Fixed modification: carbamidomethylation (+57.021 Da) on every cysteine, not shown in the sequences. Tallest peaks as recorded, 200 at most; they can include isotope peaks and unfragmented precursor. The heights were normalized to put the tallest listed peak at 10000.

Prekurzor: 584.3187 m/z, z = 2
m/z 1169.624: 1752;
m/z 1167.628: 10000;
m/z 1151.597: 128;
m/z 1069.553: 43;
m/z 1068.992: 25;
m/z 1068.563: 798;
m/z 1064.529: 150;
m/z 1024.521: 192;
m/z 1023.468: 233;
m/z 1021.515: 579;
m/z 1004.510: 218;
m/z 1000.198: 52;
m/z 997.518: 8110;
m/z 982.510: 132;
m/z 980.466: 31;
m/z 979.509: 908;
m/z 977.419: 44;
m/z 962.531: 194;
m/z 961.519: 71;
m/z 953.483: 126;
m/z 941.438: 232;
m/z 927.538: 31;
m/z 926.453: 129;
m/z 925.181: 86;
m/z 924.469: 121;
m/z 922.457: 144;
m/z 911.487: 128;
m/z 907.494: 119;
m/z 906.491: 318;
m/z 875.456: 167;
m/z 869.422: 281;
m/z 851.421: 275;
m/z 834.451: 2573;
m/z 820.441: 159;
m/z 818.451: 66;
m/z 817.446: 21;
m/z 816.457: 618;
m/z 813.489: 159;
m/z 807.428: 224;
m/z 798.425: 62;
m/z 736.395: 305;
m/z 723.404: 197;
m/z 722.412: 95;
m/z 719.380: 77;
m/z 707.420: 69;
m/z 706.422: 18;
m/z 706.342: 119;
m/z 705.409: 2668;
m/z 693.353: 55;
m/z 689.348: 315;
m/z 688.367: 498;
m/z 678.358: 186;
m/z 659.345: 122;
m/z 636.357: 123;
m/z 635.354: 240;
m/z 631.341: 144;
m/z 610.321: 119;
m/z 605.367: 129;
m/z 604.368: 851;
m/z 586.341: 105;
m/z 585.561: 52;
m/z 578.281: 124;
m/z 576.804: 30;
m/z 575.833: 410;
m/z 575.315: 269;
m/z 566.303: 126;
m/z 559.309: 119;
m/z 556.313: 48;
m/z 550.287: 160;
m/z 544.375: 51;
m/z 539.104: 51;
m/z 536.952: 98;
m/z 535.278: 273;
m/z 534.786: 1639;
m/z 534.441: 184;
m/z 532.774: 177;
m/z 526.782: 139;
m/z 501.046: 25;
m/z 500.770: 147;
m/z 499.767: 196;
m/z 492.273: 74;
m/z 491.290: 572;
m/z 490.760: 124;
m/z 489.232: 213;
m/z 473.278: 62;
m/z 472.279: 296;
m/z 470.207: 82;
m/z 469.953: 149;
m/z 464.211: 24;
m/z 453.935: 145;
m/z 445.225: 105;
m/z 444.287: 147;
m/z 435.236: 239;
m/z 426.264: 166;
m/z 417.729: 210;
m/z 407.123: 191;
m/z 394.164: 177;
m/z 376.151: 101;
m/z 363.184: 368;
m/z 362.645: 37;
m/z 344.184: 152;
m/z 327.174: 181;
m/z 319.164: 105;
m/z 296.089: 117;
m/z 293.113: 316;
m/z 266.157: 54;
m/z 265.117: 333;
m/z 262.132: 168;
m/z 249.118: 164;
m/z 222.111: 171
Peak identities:
y3 +TDK	363.184
y4 +K	491.290
y5 +L	604.368
y6 +T	705.409
y7 +E	834.451
y7²⁺	417.729
y8 +Y	997.518
y9 +A	1068.563
y9²⁺	534.786
b8	906.491
b9 +D	1021.515
y7-H2O	816.457
y8-H2O	979.509
y8-NH3²⁺	490.760
b6-H2O	659.345
b9-NH3	1004.510
parent-H2O²⁺	575.315
parent	1167.628
int. YE-CO	265.117
int. YE	293.113
int. ETLK	472.279
int. ETLK isotope	473.278
y5 isotope	605.367
b8 isotope	907.494
Proposed sequence: VAYETLKTDK (confident)
Calculated monoisotopic mass: 1166.6183 Da; Mass error: +3.9 ppm; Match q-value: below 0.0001; Observed mass: 1166.623 Da; Order not shown by the fragments: none

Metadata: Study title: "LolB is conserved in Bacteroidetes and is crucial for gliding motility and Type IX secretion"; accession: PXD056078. organism=Flavobacterium johnsoniae. The digesting enzyme was trypsin. The instrument was timsTOF Pro.